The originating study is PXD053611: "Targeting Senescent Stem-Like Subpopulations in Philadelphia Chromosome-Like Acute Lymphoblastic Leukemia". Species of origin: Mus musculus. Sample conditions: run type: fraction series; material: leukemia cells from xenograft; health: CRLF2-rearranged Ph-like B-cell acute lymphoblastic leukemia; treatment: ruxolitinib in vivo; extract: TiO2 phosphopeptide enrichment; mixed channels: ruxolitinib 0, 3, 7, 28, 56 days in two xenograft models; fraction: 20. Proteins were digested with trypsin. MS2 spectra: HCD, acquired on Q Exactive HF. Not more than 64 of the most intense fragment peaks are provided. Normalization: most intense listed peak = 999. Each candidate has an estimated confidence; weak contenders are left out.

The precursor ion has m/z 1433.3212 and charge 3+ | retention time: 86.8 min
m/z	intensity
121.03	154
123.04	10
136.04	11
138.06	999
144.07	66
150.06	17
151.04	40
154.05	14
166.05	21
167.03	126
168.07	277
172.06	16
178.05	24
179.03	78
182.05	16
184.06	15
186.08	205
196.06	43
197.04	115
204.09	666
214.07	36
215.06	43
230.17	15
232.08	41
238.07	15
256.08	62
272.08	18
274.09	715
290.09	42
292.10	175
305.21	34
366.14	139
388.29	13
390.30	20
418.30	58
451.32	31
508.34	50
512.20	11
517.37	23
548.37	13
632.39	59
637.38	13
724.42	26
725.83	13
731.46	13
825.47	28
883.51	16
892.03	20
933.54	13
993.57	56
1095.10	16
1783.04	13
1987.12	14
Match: (tmtpro)-IVDVN(HexNAc4Hex6Fuc1NeuAc2)LTSEGK(tmtpro) via the M+2 peak
Estimated confidence: fairly high, 90%
Elemental formula: C162[13C]14H293N21[15N]4O95
Share of listed intensity explained: 78%
Bond coverage: 9 of 10
Observed mass: 4296.942 Da (M+2 peak)
Fragment matches: 138.06 (ox HexNAc fragment); 144.07 (ox HexNAc fragment); 168.07 (ox HexNAc-2H2O); 186.08 (ox HexNAc-H2O); 204.09 (ox HexNAc); 274.09 (ox NeuAc-H2O); 292.10 (ox NeuAc); 305.21 (cleaved tag); 366.14 (ox HexHexNAc); 390.30 (a1); 418.30 (b1); 451.32 (y1); 508.34 (y2); 512.20 (ox HexHexNAcFuc); 517.37 (b2); 632.39 (b3); 637.38 (y3); 724.42 (y4); 731.46 (b4); 825.47 (y5); 892.03 (Y0++); 993.57 (Y1++); 1095.10 (Y2++); 1783.04 (Y0)